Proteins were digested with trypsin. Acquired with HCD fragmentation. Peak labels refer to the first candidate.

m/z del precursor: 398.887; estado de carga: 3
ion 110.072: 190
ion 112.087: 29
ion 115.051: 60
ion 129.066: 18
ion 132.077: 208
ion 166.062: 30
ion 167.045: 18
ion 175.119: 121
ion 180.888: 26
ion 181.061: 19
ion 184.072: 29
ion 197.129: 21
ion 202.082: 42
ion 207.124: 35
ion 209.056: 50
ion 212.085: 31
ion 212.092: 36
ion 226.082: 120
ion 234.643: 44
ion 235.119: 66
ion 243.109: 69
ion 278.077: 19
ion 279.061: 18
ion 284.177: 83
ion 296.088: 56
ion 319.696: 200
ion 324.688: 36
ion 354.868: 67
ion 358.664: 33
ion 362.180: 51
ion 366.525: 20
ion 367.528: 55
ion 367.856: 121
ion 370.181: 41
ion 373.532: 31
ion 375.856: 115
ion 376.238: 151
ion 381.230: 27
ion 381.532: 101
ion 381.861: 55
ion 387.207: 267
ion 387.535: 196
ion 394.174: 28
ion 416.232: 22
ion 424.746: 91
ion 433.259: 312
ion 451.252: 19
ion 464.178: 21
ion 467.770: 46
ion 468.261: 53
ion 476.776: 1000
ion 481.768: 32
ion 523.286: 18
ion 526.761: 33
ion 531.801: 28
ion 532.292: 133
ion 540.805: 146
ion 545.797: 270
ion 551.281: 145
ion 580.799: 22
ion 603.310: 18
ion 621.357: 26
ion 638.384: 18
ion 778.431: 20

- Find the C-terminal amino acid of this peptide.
  Arginine (R).

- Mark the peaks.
  y_1 175.119, y_3++ 234.643, y_4++ 284.177, y_5 638.384, y_5++ 319.696, y_6++ 376.238, y_7++ 433.259, y_8++ 476.776, y_9++ 540.805, b_2 243.109, y_3-NH3 451.252, y_5-NH3 621.357, y_7-NH3++ 424.746, y_8-H2O++ 467.770, y_8-NH3++ 468.261, y_9-H2O++ 531.801, y_9-NH3++ 532.292, b_2-NH3 226.082, internal-SN-H2O 184.072, internal-SN 202.082, immonium H 110.072, immonium R-NH3 112.087

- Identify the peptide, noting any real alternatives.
  NQSNLAVHRR
Conf.: high

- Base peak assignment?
  The peak at m/z 476.776 is assigned to y_8++, which represents the last 8 residues (SNLAVHRR), charge 2+.